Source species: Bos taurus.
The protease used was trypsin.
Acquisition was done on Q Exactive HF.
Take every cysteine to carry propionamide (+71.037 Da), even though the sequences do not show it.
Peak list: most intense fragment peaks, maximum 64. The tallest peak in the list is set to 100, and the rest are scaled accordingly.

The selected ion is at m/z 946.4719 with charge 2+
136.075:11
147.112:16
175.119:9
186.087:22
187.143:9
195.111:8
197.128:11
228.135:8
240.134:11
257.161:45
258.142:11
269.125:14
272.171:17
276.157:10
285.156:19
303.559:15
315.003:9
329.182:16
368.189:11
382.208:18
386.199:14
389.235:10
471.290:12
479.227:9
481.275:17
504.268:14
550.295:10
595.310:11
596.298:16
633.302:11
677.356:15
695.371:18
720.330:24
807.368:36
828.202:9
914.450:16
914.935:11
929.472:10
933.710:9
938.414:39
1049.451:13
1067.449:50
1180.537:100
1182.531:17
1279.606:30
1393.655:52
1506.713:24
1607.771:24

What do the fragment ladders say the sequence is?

Taking the precursor at m/z 946.4719 with its charge of 2+, we get a neutral mass of 1890.929 Da.

y-ion ladder, read starting at the C-terminus, from H2O plus a proton (19.018):
y1 147.112: +128.094 = K
y2 276.157: +129.045 = E
y3 389.235: +113.078 = L/I
y4 504.268: +115.033 = D
y5 633.302: +129.034 = E
y6 720.330: +87.028 = S
y7 807.368: +87.038 = S
y8 938.414: +131.046 = M
y9 1067.449: +129.035 = E
y10 1180.537: +113.088 = L/I
y11 1279.606: +99.069 = V
y12 1393.655: +114.049 = N
y14 1607.771: +214.116 = perhaps L/I + T (order unknown)
The whole peptide (MH+) lies 284.17 above the last y ion, matching perhaps Q + R (order unknown)

b series, read from the N-terminus, starting from a proton (1.007):
b(n) 186.087: +185.080 = perhaps A + N, or G + Q (order unknown)
b(n) 285.156: +99.069 = V
b(n) 386.199: +101.043 = T

b 386.199 plus y 1393.655 differs from the neutral mass plus two protons by 113.09 = L/I

From these steps alone: <185.080>VTLNVLEMSSEDLEK. L is written for L/I.

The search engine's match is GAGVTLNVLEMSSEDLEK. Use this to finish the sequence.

185.080 = GAG (calculated 185.080)
Whole peptide: calculated 1890.924 Da, measured 1890.929.

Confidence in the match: 0.99
Identified fragments:
y10	1180.537
y12	1393.655
y9	1067.449
a4	257.161
y8	938.414
y7	807.368
y11	1279.606
y14	1607.771
y6	720.330
y13	1506.713
b3	186.087
b4	285.156
b8-NH3	695.371
b6-H2O	481.275
b7-NH3	596.298
int TLN	329.182
y1	147.112
b5	386.199
y4	504.268
y9-H2O	1049.451
y5	633.302
b5-H2O	368.189
y2-H2O	258.142
b7-H2O	595.310
y3	389.235
y2	276.157
int LN	228.135